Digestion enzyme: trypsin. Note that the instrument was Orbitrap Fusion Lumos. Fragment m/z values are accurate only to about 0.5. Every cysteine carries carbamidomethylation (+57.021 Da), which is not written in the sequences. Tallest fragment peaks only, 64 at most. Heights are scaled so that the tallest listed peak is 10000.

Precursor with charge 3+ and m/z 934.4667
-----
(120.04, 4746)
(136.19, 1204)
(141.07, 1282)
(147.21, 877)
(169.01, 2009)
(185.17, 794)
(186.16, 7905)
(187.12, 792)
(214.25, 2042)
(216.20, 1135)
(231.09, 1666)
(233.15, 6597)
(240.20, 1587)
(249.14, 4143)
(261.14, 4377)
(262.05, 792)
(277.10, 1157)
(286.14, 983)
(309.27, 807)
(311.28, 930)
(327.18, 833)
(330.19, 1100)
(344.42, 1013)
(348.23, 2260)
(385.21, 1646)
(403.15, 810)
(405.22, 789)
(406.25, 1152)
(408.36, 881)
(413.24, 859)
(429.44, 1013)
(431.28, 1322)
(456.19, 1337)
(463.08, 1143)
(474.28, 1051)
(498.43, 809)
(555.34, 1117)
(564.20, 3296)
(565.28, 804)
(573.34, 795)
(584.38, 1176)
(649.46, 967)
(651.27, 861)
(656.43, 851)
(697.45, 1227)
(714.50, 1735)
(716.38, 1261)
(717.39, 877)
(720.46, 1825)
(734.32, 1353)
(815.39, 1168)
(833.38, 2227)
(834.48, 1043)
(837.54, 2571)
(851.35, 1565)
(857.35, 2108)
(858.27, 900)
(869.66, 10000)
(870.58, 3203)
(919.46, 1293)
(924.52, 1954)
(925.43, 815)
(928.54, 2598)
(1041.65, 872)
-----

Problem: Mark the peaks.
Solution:
- y17++, 869.66
- a2, 186.16
- y2, 261.14
- y8, 928.54
- y7, 857.35
- b2, 214.25
- y6, 720.46
- b4-H2O, 456.19
- y18++, 919.46
- imm. Y, 136.19
- b4, 474.28
- y7++, 429.44
- y5, 649.46
- b3, 311.28
- y7 iso1, 858.27
- y3, 408.36
- y1, 147.21
- y9, 1041.65

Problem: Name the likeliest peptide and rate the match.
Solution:
#1 NVPYSTDSTVPAASAGELIAHALQM(ox)NK: high, 99%